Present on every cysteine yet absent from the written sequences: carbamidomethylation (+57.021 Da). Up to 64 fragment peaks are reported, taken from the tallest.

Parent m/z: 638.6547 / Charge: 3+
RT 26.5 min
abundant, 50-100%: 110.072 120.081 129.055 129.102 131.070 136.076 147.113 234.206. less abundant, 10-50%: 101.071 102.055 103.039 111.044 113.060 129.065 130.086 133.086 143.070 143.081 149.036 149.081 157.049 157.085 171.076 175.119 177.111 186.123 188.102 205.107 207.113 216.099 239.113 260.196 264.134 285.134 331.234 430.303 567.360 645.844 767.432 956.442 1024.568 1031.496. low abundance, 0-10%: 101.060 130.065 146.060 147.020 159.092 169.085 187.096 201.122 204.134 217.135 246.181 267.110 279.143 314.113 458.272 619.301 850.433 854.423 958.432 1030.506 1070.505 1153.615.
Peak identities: 147.113 [y1]; 260.196 [y2]; 331.234 [y3]; 430.303 [y4]; 567.360 [y5]; 767.432 [y7]; 1024.568 [y10]; 1153.615 [y11]; 645.844 [y12 2+]; 216.099 [b2]; 129.102 [y1-H2O]; 130.086 [y1-NH3]; 188.102 [a2]; 102.055 [Imm-E]; 110.072 [Imm-H]; 120.081 [Imm-F]
Ranked matches:
1. NTNFFHESGLEAHVALK 99%
Chemical formula: C86H128N24O26
Protein match: Apolipoprotein B-100 (APOB, P04114)
Residues whose order the peaks leave open: N1-T2, N3-F5, S8-L10, E11-A12

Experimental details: Sample: Homo sapiens. Conditions of this sample: material: high density lipoprotein (HDL) particles; clinical group: healthy control; fraction: SCX salt step 200 mM; method: 2D SCX/RP LC-MS/MS, Q Exactive. For these spectra the fragmentation method was HCD.